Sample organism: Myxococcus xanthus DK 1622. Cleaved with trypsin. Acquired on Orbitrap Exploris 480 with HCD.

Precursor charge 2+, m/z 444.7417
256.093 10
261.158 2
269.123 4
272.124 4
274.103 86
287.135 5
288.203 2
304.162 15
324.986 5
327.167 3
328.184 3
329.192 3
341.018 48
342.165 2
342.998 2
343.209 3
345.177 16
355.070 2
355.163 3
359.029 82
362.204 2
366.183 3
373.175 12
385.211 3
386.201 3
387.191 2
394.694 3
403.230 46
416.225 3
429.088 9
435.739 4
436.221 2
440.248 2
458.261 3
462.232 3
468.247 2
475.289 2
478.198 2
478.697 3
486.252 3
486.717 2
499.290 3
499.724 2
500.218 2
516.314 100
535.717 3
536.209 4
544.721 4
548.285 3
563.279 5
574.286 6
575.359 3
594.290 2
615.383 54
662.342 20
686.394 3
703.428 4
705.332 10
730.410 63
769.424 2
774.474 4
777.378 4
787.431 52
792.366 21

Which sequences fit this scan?
TGDVLVER (99%)

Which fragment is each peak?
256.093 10 b3-H2O
261.158 2 unassigned
269.123 4 unassigned
272.124 4 int(GDV)
274.103 86 b3
287.135 5 y2-NH3
288.203 2 unassigned
304.162 15 y2
324.986 5 unassigned
327.167 3 unassigned
328.184 3 unassigned
329.192 3 unassigned
341.018 48 unassigned
342.165 2 unassigned
342.998 2 unassigned
343.209 3 unassigned
345.177 16 a4
355.070 2 unassigned
355.163 3 b4-H2O
359.029 82 unassigned
362.204 2 unassigned
366.183 3 unassigned
373.175 12 b4
385.211 3 y7-H2O²⁺
386.201 3 y3-NH3
387.191 2 unassigned
394.694 3 unassigned
403.230 46 y3
416.225 3 unassigned
429.088 9 unassigned
435.739 4 precursor-H2O²⁺
436.221 2 unassigned
440.248 2 unassigned
458.261 3 a5
462.232 3 unassigned
468.247 2 b5-H2O
475.289 2 unassigned
478.198 2 unassigned
478.697 3 unassigned
486.252 3 b5
486.717 2 unassigned
499.290 3 y4-NH3
499.724 2 unassigned
500.218 2 unassigned
516.314 100 y4
535.717 3 unassigned
536.209 4 unassigned
544.721 4 unassigned
548.285 3 unassigned
563.279 5 unassigned
574.286 6 unassigned
575.359 3 unassigned
594.290 2 unassigned
615.383 54 y5
662.342 20 unassigned
686.394 3 unassigned
703.428 4 unassigned
705.332 10 unassigned
730.410 63 y6
769.424 2 y7-H2O
774.474 4 unassigned
777.378 4 unassigned
787.431 52 y7
792.366 21 unassigned

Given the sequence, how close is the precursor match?
Calc. m/z 444.7429, error -2.7 ppm.

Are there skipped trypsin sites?
No, none.

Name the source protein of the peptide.
Response regulator (MXAN_6627, Q1CXX8), residues 323 to 330.